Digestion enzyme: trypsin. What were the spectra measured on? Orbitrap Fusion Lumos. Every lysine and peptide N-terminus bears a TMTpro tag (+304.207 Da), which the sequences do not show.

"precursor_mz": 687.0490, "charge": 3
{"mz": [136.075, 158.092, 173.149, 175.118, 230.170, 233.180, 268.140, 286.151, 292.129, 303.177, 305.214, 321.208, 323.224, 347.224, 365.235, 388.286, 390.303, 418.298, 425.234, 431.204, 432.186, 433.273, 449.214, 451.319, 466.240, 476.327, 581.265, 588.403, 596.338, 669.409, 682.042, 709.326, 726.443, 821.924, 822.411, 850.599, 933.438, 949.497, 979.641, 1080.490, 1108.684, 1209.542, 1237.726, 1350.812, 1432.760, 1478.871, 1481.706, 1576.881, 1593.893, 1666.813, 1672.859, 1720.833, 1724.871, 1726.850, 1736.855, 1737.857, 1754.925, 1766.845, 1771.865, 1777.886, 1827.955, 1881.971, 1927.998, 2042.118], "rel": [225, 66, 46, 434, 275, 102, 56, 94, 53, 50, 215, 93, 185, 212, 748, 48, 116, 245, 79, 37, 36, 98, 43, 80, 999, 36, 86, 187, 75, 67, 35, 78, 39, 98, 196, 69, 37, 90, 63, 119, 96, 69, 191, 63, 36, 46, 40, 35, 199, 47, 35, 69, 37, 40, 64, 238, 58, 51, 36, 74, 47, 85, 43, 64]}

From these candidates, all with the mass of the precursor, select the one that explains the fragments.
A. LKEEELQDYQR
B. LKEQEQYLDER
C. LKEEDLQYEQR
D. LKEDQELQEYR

LKEEELQDYQR, listed as A. The number of matched b and y ions is 16 for A, 6 for B, 8 for C and 6 for D.

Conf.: 0.99
Fragment assignments: {"136.075": "imm(Y)", "158.092": "y1-17", "175.118": "y1", "286.151": "y2-17", "292.129": "int. YQ", "303.177": "y2", "305.214": "tag ion", "390.303": "a1", "418.298": "b1", "449.214": "y3-17", "466.240": "y3", "581.265": "y4", "709.326": "y5", "822.411": "y6", "850.599": "b2", "933.438": "y7-18", "979.641": "b3", "1080.490": "y8", "1108.684": "b4", "1209.542": "y9", "1237.726": "b5", "1350.812": "b6", "1478.871": "b7", "1576.881": "b8-17", "1593.893": "b8"}